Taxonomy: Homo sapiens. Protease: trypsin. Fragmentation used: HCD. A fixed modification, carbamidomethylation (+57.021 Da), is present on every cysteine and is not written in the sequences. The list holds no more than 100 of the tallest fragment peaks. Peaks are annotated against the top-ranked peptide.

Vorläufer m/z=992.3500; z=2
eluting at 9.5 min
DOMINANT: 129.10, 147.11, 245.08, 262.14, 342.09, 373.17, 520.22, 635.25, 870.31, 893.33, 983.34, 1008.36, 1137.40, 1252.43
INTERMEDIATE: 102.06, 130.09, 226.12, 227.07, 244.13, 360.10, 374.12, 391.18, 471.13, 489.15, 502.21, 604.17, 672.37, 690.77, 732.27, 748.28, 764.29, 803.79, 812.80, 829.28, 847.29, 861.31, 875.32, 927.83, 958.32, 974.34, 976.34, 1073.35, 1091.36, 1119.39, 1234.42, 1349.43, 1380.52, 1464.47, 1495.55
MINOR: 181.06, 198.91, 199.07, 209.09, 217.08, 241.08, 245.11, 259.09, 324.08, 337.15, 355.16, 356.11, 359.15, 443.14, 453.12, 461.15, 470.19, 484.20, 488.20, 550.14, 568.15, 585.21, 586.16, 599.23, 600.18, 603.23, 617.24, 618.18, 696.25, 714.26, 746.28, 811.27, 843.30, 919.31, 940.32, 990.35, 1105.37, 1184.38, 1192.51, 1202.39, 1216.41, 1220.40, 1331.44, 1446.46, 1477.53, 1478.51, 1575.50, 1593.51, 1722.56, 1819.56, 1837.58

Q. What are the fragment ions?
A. 147.11 = y(1) | 262.14 = y(2) | 391.18 = y(3) | 520.22 = y(4) | 635.25 = y(5) | 764.29 = y(6) | 893.33 = y(7) | 1008.36 = y(8) | 1137.40 = y(9) | 1252.43 = y(10) | 1380.52 = y(11) | 690.77 = y(11)(2+) | 1495.55 = y(12) | 748.28 = y(12)(2+) | 812.80 = y(13)(2+) | 870.31 = y(14)(2+) | 927.83 = y(15)(2+) | 245.08 = b(2) | 360.10 = b(3) | 489.15 = b(4) | 604.17 = b(5) | 732.27 = b(6) | 847.29 = b(7) | 976.34 = b(8) | 1091.36 = b(9) | 1220.40 = b(10) | 1464.47 = b(12) | 1593.51 = b(13) | 1722.56 = b(14) | 1837.58 = b(15) | 129.10 = y(1)-H2O | 130.09 = y(1)-NH3 | 244.13 = y(2)-H2O | 245.11 = y(2)-NH3 | 373.17 = y(3)-H2O | 502.21 = y(4)-H2O | 617.24 = y(5)-H2O | 746.28 = y(6)-H2O | 875.32 = y(7)-H2O | 990.35 = y(8)-H2O | 1119.39 = y(9)-H2O | 1234.42 = y(10)-H2O | 1477.53 = y(12)-H2O | 803.79 = y(13)-H2O(2+) | 861.31 = y(14)-H2O(2+) | 227.07 = b(2)-H2O | 342.09 = b(3)-H2O | 471.13 = b(4)-H2O | 586.16 = b(5)-H2O | 714.26 = b(6)-H2O | 829.28 = b(7)-H2O | 958.32 = b(8)-H2O | 1073.35 = b(9)-H2O | 1202.39 = b(10)-H2O | 1331.44 = b(11)-H2O | 1446.46 = b(12)-H2O | 1575.50 = b(13)-H2O | 1819.56 = b(15)-H2O | 102.06 = a(1) | 217.08 = a(2) | 461.15 = a(4) | 983.34 = precursor-H2O(2+) | 241.08 = int. EE-H2O | 259.09 = int. EE | 356.11 = int. EDE-H2O | 359.15 = int. DKD | 374.12 = int. EDE | 488.20 = int. DEDK

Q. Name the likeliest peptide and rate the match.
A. EDDEDKDEDEEDEEDK (prob. 99%)

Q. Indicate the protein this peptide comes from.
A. Calreticulin (CALR, P27797), residues 386 to 401.